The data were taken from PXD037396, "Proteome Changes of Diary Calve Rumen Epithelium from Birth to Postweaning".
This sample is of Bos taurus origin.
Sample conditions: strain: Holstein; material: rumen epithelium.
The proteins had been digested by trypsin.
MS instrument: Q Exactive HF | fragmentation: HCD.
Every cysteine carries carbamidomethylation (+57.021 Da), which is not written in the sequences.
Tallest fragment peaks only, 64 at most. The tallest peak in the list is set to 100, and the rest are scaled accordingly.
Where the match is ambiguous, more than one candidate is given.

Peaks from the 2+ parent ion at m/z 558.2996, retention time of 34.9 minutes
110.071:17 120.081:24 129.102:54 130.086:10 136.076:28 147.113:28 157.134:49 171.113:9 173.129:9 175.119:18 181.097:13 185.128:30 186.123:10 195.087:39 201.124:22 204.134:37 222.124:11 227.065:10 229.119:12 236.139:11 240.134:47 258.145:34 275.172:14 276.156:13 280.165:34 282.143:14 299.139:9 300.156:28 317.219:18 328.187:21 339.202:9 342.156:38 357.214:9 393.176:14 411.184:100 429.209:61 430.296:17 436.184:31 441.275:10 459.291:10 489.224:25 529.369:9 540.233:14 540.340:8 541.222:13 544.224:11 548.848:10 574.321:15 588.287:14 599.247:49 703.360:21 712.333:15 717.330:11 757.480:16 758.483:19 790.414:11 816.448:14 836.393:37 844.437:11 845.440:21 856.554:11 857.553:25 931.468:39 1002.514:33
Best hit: LADLEDALQK
ID confidence: high, 99%
Other candidates: none
Mods: none
Elemental formula: C48H82N12O18
Backbone bonds with an ion: 8 of 9
Order taken from the database: A7-L8
Labelled peaks: 129.10 (y1-H2O); 130.09 (y1-NH3); 147.11 (y1); 157.13 (a2); 185.13 (b2); 258.15 (y2-NH3); 275.17 (y2); 282.14 (b3-H2O); 300.16 (b3); 459.29 (y4); 574.32 (y5); 703.36 (y6); 816.45 (y7); 931.47 (y8); 1002.51 (y9)